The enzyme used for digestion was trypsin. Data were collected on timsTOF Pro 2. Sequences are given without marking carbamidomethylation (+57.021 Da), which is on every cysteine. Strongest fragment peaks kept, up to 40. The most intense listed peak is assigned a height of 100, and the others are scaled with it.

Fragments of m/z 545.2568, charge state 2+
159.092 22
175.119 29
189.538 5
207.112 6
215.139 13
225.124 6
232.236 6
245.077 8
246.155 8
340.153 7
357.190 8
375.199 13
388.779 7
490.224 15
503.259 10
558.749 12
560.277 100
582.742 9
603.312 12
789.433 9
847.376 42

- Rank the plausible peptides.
  EIDELDAER (confident)

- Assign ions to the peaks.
  y1 175.119, y3 375.199, y4 490.224, y5 603.312, y7 847.376, y3-H2O 357.190, b2-H2O 225.124, b3-H2O 340.153, a2 215.139, DE internal 245.077